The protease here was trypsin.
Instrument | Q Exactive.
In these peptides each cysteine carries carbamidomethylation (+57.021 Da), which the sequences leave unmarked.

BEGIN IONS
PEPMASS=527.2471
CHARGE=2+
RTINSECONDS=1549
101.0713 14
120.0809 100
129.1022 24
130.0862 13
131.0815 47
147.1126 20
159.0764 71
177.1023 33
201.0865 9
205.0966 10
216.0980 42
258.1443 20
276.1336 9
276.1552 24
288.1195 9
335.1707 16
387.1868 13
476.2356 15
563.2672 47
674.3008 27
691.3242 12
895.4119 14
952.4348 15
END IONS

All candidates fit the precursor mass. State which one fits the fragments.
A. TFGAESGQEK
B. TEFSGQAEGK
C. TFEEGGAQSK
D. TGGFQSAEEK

Answer: D (TGGFQSAEEK).

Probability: 0.99
Interpreted peaks: Imm-Q (101.0713); Imm-F (120.0809); y1-H2O (129.1022); y1-NH3 (130.0862); a2 (131.0815); y1 (147.1126); b2 (159.0764); int GF-CO (177.1023); int AE (201.0865); int GF (205.0966); b3 (216.0980); y2-H2O (258.1443); int FQ (276.1336); y2 (276.1552); int SAE (288.1195); y3-H2O (387.1868); y4 (476.2356); y5 (563.2672); y6-NH3 (674.3008); y6 (691.3242); y8 (895.4119); y9 (952.4348)